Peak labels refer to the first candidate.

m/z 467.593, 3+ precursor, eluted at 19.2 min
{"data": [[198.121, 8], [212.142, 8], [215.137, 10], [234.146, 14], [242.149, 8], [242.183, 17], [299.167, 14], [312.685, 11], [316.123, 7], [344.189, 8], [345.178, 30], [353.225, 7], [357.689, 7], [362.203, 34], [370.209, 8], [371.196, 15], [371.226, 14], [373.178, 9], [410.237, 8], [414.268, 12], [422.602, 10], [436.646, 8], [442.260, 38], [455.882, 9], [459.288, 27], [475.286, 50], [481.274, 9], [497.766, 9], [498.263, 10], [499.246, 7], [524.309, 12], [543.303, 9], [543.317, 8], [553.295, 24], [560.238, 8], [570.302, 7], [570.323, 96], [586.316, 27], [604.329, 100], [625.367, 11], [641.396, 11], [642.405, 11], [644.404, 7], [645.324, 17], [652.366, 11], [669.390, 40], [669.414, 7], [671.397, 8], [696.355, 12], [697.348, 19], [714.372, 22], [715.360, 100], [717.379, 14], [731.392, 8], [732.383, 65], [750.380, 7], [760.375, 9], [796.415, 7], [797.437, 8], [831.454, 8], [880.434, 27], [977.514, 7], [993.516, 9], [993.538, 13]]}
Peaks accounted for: y(2) 234.146 | y(3) 362.203 | y(4) 475.286 | y(5) 604.329 | y(6) 732.383 | y(7) 831.454 | b(2) 242.183 | b(3) 371.226 | b(4) 442.260 | b(5) 570.323 | b(6) 669.390 | b(7) 797.437 | y(3)-18 344.189 | y(3)-17 345.178 | y(5)-18 586.316 | y(6)-18 714.372 | y(6)-17 715.360 | y(6)-18^2 357.689 | b(5)-17 553.295 | b(6)-17 652.366 | a(4) 414.268 | a(6) 641.396 | int LQ 242.149 | int AQV 299.167 | int QELQ 499.246
Peptide call: KLEAQVQELQSK
Match confidence: near certain, 99%
Mods: none; Monoisotopic mass: 1399.7671 Da; Bonds covered: 9 of 11; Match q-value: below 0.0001; Source protein: Myosin-11 (MYH11, P35749); Taxon: Homo sapiens; Measured neutral mass: 1399.757 Da

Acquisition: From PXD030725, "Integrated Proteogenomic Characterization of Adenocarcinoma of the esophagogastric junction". The sample was sourced from Homo sapiens. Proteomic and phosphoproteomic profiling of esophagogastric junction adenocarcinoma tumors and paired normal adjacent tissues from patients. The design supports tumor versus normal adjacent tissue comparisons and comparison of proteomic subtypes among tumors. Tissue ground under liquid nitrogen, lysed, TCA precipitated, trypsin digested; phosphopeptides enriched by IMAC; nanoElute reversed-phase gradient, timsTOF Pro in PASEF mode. The proteins had been digested by trypsin.